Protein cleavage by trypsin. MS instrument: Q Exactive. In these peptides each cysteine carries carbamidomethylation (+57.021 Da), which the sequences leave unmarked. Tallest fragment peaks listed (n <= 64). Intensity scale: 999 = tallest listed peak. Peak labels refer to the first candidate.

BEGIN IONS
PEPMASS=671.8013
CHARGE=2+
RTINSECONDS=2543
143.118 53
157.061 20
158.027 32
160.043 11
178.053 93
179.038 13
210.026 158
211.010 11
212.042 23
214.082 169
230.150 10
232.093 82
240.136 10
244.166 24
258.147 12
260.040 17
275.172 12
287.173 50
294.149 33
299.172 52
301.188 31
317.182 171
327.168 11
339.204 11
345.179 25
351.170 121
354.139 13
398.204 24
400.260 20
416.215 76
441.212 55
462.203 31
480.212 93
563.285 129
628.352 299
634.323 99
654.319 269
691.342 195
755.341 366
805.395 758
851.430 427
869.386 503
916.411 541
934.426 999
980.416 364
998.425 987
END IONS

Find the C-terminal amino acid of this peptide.
K = lysine.

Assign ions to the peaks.
157.06: b2-H2O | 214.08: b3-H2O | 230.15: y2-CH4SO | 232.09: b3 | 240.14: int(SGI-H2O) | 258.15: int(SGI) | 287.17: y3-CH4SO | 294.15: y2 | 317.18: a4 | 327.17: b4-H2O | 345.18: b4 | 351.17: y3 | 416.22: y4-CH4SO | 462.20: y4-H2O | 480.21: y4 | 563.29: y5-CH4SO | 634.32: y6-CH4SO | 691.34: y7-CH4SO | 755.34: y7 | 869.39: y8 | 934.43: y9-CH4SO | 980.42: y9-H2O | 998.43: y9

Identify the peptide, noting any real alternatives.
SSGIENGAFQ[Deamidated]GM[Oxidation]K, 0.99

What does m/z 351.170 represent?
m/z 351.170 is y3: the last 3 residues (GMK), charge 1+.